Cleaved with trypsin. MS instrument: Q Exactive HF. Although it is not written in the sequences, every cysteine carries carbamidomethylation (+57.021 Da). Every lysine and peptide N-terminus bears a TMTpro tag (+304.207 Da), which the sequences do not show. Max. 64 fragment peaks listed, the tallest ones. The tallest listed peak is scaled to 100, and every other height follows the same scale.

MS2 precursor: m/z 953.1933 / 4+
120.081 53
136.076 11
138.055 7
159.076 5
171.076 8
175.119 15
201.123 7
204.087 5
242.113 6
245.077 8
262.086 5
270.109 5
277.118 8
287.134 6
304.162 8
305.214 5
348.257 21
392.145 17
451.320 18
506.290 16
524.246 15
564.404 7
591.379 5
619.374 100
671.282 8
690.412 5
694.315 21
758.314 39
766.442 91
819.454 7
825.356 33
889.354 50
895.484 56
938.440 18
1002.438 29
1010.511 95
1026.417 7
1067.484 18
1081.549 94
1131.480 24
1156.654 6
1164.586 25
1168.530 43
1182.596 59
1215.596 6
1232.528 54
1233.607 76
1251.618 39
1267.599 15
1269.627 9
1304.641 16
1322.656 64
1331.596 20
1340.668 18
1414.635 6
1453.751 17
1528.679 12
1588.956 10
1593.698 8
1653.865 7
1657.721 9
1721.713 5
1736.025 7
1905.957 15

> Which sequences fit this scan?
SNLFEDATSALVTGQSYENM[Oxidation]VTEIMSM[Oxidation]GYER (prob. 0.99)

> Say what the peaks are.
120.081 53 imm(F)
136.076 11 imm(Y)
138.055 7 n/a
159.076 5 int SA
171.076 8 n/a
175.119 15 y1
201.123 7 int VT
204.087 5 n/a
242.113 6 n/a
245.077 8 int ED
262.086 5 int NM[Oxidation]
270.109 5 n/a
277.118 8 int FE
287.134 6 y2-NH3
304.162 8 y2
305.214 5 tag ion
348.257 21 n/a
392.145 17 int FED
451.320 18 n/a
506.290 16 b2
524.246 15 y4
564.404 7 n/a
591.379 5 a3
619.374 100 b3
671.282 8 y5
690.412 5 n/a
694.315 21 y6-CH4SO
758.314 39 y6
766.442 91 b4
819.454 7 n/a
825.356 33 y7-CH4SO
889.354 50 y7
895.484 56 b5
938.440 18 y8-CH4SO
1002.438 29 y8
1010.511 95 b6
1026.417 7 n/a
1067.484 18 y9-CH4SO
1081.549 94 b7
1131.480 24 y9
1156.654 6 n/a
1164.586 25 b8-H2O
1168.530 43 y10-CH4SO
1182.596 59 b8
1215.596 6 n/a
1232.528 54 y10
1233.607 76 n/a
1251.618 39 b9-H2O
1267.599 15 y11-CH4SO
1269.627 9 b9
1304.641 16 n/a
1322.656 64 b10-H2O
1331.596 20 y11
1340.668 18 b10
1414.635 6 y12-CH4SO
1453.751 17 b11
1528.679 12 y13-CH4SO
1588.956 10 n/a
1593.698 8 n/a
1653.865 7 b13
1657.721 9 y14-CH4SO
1721.713 5 y14
1736.025 7 n/a
1905.957 15 n/a

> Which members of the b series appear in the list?
b2, b3, b4, b5, b6, b7, b8, b9, b10, b11 and b13.

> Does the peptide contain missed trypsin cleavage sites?
None were missed.

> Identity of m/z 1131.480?
m/z 1131.480 is y9: the last 9 residues (EIMSMGYER), charge 1+.

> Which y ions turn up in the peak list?
y1, y2, y4, y5, y6, y7, y8, y9, y10, y11 and y14.